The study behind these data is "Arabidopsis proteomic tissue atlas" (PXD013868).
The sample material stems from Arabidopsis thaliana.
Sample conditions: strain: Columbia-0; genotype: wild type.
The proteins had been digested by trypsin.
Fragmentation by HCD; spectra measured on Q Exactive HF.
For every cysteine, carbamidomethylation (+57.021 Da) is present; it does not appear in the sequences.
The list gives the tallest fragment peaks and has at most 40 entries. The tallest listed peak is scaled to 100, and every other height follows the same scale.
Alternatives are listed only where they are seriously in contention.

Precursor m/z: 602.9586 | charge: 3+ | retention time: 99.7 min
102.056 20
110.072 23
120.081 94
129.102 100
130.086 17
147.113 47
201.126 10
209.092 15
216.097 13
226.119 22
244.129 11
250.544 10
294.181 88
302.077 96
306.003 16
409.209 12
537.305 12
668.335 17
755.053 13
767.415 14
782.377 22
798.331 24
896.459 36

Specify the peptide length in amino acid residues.
The peptide has 14 residues.

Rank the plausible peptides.
DKYDEFLEVMKDFK
Chance of being right: 99%
Alternative assignments: none close

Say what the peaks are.
102.056 is imm. E | 120.081 is imm. F | 129.102 is y1-H2O | 130.086 is y1-NH3 | 147.113 is y1 | 226.119 is b2-H2O | 244.129 is b2 | 294.181 is y2 | 409.209 is y3 | 537.305 is y4 | 668.335 is y5 | 767.415 is y6 | 782.377 is y12²⁺ | 798.331 is b6 | 896.459 is y7

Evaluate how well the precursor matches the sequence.
-0.3 ppm, based on a calculated m/z of 602.9588.

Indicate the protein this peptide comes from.
Paired amphipathic helix protein Sin3-like 4 (SNL4, O04539), residues 31 to 44 (not unique: other genes encoding it, 4).

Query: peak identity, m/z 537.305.
m/z 537.305 is labelled y4, which refers to the last 4 residues (KDFK), charge 1+.